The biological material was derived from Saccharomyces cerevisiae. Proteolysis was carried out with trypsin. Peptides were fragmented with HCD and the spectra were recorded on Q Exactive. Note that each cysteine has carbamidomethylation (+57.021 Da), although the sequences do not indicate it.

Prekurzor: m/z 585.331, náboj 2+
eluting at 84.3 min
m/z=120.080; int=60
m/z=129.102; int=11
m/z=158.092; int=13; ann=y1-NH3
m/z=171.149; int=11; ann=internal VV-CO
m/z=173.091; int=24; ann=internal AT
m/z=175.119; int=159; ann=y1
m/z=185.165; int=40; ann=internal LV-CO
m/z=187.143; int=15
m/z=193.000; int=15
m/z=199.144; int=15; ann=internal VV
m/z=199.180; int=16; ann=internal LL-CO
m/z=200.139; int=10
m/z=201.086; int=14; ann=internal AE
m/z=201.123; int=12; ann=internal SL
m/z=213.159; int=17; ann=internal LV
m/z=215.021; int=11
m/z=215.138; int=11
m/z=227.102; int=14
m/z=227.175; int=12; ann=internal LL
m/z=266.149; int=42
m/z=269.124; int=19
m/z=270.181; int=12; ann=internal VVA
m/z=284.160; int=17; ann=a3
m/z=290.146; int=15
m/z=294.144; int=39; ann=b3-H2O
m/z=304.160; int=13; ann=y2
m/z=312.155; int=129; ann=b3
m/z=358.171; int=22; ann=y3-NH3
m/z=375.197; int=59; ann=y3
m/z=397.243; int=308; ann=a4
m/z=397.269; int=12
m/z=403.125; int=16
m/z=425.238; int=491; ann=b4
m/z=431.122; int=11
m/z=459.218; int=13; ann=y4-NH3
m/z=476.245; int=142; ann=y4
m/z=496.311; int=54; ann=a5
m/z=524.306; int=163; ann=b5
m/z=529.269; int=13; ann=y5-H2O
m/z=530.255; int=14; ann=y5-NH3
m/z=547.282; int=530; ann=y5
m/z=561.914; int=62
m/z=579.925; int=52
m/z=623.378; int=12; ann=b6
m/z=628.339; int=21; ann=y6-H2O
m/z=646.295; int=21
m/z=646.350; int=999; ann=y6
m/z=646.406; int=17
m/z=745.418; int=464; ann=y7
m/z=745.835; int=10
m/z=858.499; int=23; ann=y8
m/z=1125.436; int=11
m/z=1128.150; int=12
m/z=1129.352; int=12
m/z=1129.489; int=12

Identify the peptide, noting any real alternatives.
[Gln->pyro-Glu]-QSLLVVATAER - high, 99%

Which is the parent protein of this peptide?
mRNA export factor GLE2 (GLE2, P40066), residues 176 to 186.

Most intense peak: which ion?
It is y6 at m/z 646.350: the last 6 residues (VATAER), charge 1+.